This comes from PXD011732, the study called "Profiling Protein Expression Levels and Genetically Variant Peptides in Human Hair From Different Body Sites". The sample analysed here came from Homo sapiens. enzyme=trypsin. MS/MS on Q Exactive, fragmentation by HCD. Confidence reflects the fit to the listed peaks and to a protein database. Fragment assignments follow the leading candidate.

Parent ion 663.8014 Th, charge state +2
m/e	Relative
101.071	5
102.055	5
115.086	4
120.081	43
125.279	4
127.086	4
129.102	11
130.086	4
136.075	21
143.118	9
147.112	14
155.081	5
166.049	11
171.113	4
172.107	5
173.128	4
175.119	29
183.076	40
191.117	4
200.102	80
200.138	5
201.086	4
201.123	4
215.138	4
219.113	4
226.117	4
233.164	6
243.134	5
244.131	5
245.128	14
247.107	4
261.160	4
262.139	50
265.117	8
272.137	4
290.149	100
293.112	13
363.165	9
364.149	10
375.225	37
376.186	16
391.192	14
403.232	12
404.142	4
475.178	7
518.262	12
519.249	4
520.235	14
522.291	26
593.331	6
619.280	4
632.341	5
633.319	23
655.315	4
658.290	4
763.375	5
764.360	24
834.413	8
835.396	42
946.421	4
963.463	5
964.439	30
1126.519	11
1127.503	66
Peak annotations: 101.071 imm. Q, 102.055 imm. E, 136.075 imm. Y, 172.107 a2, 175.119 y1, 183.076 b2-NH3, 200.102 b2, 201.086 internal EA, 215.138 internal LE-CO, 243.134 internal LE, 265.117 internal YE-CO, 272.137 y2-H2O, 290.149 y2, 293.112 internal YE, 363.165 b3, 364.149 internal YEA, 391.192 y3, 475.178 b4-NH3, 520.235 y4, 619.280 y10-H2O²⁺, 633.319 y5, 764.360 y6, 835.396 y7, 946.421 y8-H2O, 964.439 y8, 1127.503 y9
Best candidate: AQYEAMLETN[+0.9840]R
ID confidence: probable, 95%
Alternatives: nothing close
Mods: deamidation on N10
Monoisotopic mass: 1325.5922 Da
Error: -3.0 ppm
Bonds covered: 9 of 10
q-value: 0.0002
Precursor neutral mass: 1325.588 Da
Residues whose order the peaks leave open: A1-Q2